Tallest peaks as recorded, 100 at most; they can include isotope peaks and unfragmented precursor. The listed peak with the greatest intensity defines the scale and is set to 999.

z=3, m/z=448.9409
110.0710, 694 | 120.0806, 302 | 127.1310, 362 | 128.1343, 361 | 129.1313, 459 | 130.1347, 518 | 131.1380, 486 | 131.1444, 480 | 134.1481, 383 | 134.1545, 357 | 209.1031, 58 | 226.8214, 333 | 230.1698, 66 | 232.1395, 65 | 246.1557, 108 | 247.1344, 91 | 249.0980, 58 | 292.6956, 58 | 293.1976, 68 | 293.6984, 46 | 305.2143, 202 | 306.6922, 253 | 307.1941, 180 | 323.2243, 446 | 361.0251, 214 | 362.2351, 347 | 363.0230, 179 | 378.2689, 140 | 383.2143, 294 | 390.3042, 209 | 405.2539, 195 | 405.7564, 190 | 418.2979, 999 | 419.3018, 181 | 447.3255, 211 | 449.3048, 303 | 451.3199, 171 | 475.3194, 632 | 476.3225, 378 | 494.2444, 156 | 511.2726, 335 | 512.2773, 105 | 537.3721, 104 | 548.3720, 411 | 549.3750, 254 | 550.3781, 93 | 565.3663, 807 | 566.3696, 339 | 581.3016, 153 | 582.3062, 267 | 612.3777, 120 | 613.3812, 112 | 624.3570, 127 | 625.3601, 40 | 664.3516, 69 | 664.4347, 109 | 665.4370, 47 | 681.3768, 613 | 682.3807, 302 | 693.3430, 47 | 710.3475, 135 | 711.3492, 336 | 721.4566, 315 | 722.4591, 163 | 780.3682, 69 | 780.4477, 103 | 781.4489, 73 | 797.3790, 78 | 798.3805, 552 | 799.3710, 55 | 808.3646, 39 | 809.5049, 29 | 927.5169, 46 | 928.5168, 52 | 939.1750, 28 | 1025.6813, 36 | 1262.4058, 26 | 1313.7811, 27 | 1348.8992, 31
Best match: [TMTpro]-LFVGLQHAR [secure, 99%]
Mods: a TMTpro tag on the N-terminus; Calculated monoisotopic mass: 1343.7998 Da; Precursor mass error: +0.8 ppm; Explained intensity: 58%; Backbone bonds with an ion: 7 of 8; Observed mass: 1343.801 Da
Peak labels:
- 110.0710: immonium H
- 120.0806: immonium F
- 127.1310: reporter
- 128.1343: reporter
- 129.1313: reporter
- 130.1347: reporter
- 131.1380: reporter
- 131.1444: reporter
- 134.1481: reporter
- 134.1545: reporter
- 209.1031: int HA
- 246.1557: y2+
- 305.2143: intact tag
- 383.2143: y3+
- 390.3042: a1+
- 418.2979: b1+
- 419.3018: b1+ M+1
- 494.2444: y4-NH3+
- 511.2726: y4+
- 512.2773: y4+ M+1
- 537.3721: a2+
- 565.3663: b2+
- 566.3696: b2+ M+1
- 624.3570: y5+
- 625.3601: y5+ M+1
- 664.3516: y6-NH3+
- 664.4347: b3+
- 665.4370: b3+ M+1
- 681.3768: y6+
- 682.3807: y6+ M+1
- 721.4566: b4+
- 722.4591: b4+ M+1
- 780.4477: y7+
- 781.4489: y7+ M+1
- 927.5169: y8+
- 928.5168: y8+ M+1

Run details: Proteins were digested with trypsin. The spectra were recorded on Orbitrap Fusion Lumos.